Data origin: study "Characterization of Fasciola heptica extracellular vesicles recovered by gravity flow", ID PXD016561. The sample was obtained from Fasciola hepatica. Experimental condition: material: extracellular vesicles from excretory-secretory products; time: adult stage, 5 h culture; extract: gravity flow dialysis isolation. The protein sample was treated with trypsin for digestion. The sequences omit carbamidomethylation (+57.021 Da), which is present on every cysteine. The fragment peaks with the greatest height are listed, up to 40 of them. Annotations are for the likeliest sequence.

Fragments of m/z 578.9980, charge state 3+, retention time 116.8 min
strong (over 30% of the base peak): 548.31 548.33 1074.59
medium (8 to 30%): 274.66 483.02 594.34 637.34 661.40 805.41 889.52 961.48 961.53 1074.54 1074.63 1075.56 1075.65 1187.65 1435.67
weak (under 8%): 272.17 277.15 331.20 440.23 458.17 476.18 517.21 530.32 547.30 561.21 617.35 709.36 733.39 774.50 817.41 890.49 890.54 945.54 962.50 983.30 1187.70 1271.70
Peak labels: y4+ 548.31 | y4++ 274.66 | y5+ 661.40 | y5++ 331.20 | y6+ 774.50 | y7+ 889.52 | b6+ 733.39 | b9+ 1074.59 | b10+ 1187.65 | b10++ 594.34
Best candidate: FKIESQLDLIPYLR (fairly high)
Precursor error: +0.3 ppm; Bond coverage: 5 of 13; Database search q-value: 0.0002; Neutral mass: 1733.972 Da